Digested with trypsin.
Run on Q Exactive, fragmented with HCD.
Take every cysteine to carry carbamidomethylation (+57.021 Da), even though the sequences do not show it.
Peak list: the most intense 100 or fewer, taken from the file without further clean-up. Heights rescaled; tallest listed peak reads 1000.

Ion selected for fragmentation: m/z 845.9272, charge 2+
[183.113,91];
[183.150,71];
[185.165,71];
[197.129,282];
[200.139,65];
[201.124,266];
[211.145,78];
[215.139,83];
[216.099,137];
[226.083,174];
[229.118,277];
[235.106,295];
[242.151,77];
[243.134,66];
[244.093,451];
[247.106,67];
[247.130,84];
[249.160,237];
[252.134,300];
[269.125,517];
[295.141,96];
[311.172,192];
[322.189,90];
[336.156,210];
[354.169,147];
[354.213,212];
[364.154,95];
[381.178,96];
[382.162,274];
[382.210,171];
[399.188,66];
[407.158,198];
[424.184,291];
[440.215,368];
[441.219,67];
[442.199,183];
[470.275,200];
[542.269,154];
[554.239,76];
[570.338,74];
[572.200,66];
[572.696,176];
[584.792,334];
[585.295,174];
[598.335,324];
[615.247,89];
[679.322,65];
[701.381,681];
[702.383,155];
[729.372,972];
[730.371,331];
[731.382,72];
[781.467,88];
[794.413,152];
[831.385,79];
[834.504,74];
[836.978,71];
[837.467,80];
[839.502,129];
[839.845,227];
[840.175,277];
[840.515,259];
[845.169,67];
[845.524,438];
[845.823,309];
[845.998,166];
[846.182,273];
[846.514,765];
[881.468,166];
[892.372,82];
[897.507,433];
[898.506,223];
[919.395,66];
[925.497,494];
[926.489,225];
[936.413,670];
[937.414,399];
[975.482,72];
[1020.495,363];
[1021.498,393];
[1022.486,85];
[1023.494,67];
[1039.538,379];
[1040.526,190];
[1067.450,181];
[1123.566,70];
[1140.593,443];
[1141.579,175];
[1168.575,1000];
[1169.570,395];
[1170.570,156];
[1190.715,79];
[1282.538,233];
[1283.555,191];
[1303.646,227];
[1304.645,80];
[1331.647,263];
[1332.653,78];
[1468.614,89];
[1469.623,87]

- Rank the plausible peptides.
  ARLEQMPVNEYLDL
Match confidence: almost certain, 99%

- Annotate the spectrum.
  229.118,y2-H2O+
247.130,y2+
311.172,int. PVN
407.158,int. NEY
440.215,int. PVNE
441.219,int. PVNE 13C
470.275,b4+
570.338,a5+
584.792,b10++
585.295,b10++ 13C
598.335,b5+
701.381,a6+
702.383,a6+ 13C
729.372,b6+
730.371,b6+ 13C
897.507,a8+
898.506,a8+ 13C
925.497,b8+
1039.538,b9+
1140.593,a10+
1168.575,b10+
1169.570,b10+ 13C
1170.570,b10+ 13C2
1303.646,a11+
1304.645,a11+ 13C
1331.647,b11+
1332.653,b11+ 13C

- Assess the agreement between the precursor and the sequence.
  We calculate m/z 845.9271, so the error is +0.1 ppm.